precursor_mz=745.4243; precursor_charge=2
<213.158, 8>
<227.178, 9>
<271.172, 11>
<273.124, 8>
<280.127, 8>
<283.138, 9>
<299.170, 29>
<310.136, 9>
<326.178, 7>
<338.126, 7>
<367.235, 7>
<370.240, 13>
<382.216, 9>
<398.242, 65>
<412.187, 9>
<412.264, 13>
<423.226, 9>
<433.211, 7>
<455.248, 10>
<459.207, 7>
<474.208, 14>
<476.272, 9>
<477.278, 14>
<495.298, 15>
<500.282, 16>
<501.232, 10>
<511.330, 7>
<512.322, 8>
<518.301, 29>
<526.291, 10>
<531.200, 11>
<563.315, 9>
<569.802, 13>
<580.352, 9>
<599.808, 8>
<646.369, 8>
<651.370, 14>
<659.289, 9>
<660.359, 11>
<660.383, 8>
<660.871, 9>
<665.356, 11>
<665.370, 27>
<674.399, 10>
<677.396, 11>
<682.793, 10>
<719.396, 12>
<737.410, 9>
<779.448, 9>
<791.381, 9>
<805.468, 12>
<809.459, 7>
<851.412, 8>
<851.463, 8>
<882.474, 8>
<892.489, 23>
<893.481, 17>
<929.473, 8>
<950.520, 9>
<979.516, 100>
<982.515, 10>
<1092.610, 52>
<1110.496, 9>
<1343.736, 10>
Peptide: IGQVLSNLFSNAVK
Estimated confidence: very strong
Alternative assignments: none close
Elemental formula: C67H112N18O20
Theoretical neutral mass: 1488.8300 Da
Matched intensity: 45%
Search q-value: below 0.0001
Species: Caulobacter vibrioides
Neutral mass: 1488.834 Da
Order not shown by the fragments: I1-G2, N7-L8, S10-V13
Assignments:
213.158  int VL
271.172  a3
299.170  b3
398.242  b4
500.282  y5-H2O
511.330  b5
518.301  y5
580.352  b6-H2O
651.370  y12-H2O++
660.359  y12++
665.356  y6
892.489  y8
979.516  y9
1092.610  y10
1343.736  b13

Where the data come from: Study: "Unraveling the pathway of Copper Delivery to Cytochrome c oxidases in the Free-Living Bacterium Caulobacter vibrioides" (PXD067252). The sample was prepared from Caulobacter vibrioides NA1000. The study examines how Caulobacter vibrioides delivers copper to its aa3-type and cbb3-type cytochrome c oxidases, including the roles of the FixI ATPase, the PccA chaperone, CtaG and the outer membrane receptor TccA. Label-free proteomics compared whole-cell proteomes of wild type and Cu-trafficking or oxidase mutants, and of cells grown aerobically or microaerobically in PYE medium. The sample: strain: NA1000; material: whole cells. Proteins were subjected to digestion with trypsin. Spectra were acquired on timsTOF Pro.